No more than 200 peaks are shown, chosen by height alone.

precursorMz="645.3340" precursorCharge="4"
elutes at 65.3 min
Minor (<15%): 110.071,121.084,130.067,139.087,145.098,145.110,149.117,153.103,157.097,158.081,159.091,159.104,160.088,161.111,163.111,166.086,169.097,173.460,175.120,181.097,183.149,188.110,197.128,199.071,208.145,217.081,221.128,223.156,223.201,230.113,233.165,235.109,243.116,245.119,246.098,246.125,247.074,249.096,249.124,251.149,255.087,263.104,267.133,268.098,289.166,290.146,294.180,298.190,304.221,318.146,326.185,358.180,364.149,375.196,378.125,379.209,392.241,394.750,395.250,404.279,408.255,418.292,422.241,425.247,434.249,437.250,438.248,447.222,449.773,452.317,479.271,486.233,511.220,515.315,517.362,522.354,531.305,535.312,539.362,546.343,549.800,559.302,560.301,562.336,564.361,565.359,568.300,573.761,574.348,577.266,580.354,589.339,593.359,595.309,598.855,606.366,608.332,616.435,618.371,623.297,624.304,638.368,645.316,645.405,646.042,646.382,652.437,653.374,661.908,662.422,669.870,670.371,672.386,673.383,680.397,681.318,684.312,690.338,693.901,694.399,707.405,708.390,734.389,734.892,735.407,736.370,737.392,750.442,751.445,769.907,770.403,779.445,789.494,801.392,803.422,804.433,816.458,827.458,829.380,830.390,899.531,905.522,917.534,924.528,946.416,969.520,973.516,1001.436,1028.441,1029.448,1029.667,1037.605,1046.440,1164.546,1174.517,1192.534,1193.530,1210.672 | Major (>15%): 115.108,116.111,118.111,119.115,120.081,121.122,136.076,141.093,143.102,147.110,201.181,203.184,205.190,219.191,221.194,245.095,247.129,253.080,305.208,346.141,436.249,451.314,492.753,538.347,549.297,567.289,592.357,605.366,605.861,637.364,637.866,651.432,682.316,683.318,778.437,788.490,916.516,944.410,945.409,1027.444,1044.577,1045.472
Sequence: (+304.21)-MMDFDTFLPM(+15.99)LQHISK(+304.21)
Estimated confidence: high, 99%
Chemical formula: C102[13C]14H184N26[15N]2O31S3 | Calculated mass: 2577.3255 Da | Error: -7.2 ppm | Matched intensity: 39% | Cleavages seen: 13 of 15 | Residues whose order the peaks leave open: P9-M10, L11-Q12
Fragment annotation: immonium H = 110.071 | reporter = 115.108 | reporter = 116.111 | reporter = 118.111 | reporter = 119.115 | reporter = 121.122 | tag ion = 305.208 | int LPM(+15.99) = 358.180 | int FDT = 364.149 | int DFD = 378.125 | int LQH = 379.209 | y4(2+) = 394.750 | y4(2+) M+1 = 395.250 | a1 = 408.255 | y8(3+) = 425.247 | b1 = 436.249 | b1 M+1 = 437.250 | y5-H2O(2+) = 449.773 | y1 = 451.314 | y1 M+1 = 452.317 | int PM(+15.99)LQ = 486.233 | y6(2+) = 515.315 | y2 = 538.347 | b2 = 567.289 | y8-CH4SO(2+) = 605.366 | int PM(+15.99)LQH = 623.297 | int PM(+15.99)LQH M+1 = 624.304 | y8(2+) = 637.364 | y8(2+) M+1 = 637.866 | y8(2+) M+2 = 638.368 | y3 = 651.432 | y3 M+1 = 652.437 | y9-CH4SO(2+) = 661.908 | b3 = 682.316 | b3 M+1 = 683.318 | y9(2+) = 693.901 | y9(2+) M+1 = 694.399 | y4 = 788.490 | y4 M+1 = 789.494 | a4 = 801.392 | b4 = 829.380 | b4 M+1 = 830.390 | y5-NH3 = 899.531 | b5 = 944.410 | b5 M+1 = 945.409 | b5 M+2 = 946.416 | b6-H2O = 1027.444 | b6-H2O M+1 = 1028.441 | b6-H2O M+2 = 1029.448 | b6 = 1045.472 | b7-H2O = 1174.517 | b7 = 1192.534 | b7 M+1 = 1193.530

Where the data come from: Sample: Sus scrofa domesticus. The protein sample was treated with trypsin for digestion. Precursors were fragmented using HCD; instrument: Orbitrap Fusion.